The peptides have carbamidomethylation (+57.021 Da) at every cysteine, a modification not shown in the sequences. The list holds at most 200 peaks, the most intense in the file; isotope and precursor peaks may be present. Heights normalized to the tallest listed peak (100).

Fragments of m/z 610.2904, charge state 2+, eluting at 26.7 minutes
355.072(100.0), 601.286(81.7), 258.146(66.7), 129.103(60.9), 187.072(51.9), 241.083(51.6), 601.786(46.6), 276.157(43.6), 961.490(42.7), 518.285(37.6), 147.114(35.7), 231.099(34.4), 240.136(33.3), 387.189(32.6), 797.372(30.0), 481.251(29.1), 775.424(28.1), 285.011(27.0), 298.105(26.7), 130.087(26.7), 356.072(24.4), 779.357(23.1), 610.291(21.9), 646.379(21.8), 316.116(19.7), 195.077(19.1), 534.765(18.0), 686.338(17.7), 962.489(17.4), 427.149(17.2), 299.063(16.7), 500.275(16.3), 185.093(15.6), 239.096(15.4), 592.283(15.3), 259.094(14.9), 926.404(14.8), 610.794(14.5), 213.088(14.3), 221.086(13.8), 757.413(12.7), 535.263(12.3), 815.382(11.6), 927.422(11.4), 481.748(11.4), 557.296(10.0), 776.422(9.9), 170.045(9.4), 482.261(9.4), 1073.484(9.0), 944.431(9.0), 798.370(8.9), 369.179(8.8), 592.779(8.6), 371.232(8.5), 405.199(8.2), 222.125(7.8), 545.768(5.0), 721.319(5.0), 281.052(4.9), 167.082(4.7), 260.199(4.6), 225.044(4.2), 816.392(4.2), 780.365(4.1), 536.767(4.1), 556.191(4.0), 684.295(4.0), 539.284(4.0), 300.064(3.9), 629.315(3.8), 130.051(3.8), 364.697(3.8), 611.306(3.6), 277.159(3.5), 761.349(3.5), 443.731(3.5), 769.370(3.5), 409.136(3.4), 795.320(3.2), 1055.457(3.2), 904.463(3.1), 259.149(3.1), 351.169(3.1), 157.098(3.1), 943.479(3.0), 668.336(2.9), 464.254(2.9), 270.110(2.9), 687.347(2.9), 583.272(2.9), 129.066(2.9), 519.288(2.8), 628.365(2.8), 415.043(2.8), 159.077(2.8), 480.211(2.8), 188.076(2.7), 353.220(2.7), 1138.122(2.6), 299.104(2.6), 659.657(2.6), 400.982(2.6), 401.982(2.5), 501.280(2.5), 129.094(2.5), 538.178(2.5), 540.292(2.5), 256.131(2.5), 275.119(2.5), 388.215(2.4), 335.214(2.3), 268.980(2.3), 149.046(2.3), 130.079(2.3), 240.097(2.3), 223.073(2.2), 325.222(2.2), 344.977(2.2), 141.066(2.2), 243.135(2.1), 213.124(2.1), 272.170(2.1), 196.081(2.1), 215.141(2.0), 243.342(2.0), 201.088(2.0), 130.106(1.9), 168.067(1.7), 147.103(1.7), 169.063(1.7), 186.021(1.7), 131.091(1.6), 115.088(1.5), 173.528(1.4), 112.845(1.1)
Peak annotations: 147.11 y1; 276.16 y2; 405.20 y3; 518.29 y4; 646.38 y5; 775.42 y6; 388.22 y6(2+); 904.46 y7; 961.49 y8; 481.25 y8(2+); 545.77 y9(2+); 259.09 b2; 316.12 b3; 815.38 b7; 944.43 b8; 129.10 y1-H2O; 130.09 y1-NH3; 258.15 y2-H2O; 387.19 y3-H2O; 500.28 y4-H2O; 628.37 y5-H2O; 757.41 y6-H2O; 443.73 y7-H2O(2+); 943.48 y8-H2O; 536.77 y9-H2O(2+); 241.08 b2-H2O; 298.11 b3-H2O; 427.15 b4-H2O; 556.19 b5-H2O; 797.37 b7-H2O; 1055.46 b9-H2O; 231.10 a2; 601.29 precursor-H2O(2+); 610.29 precursor(2+); 159.08 internal EG-CO; 169.06 internal EG-H2O; 187.07 internal EG; 215.14 internal LE-CO; 243.14 internal LE; 353.22 internal EKL-H2O; 371.23 internal EKL; 131.09 y1-NH3 M+1; 188.08 internal EG M+1; 259.15 y2-H2O M+1; 277.16 y2 M+1; 481.75 y8(2+) M+1; 501.28 y4-H2O M+1; 519.29 y4 M+1; 601.79 precursor-H2O(2+) M+1; 610.79 precursor(2+) M+1; 776.42 y6 M+1; 798.37 b7-H2O M+1; 816.39 b7 M+1; 962.49 y8 M+1
Proposed peptide: EEGEEKLEEK
ID confidence: 99%
PTMs: none; Elemental formula: C50H82N12O23; Precursor mass error: +3.8 ppm; Explained intensity: 62%; Taxon: Homo sapiens; Measured neutral mass: 1218.566 Da

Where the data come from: The sample is from Homo sapiens. The technique used to fragment the peptides was HCD.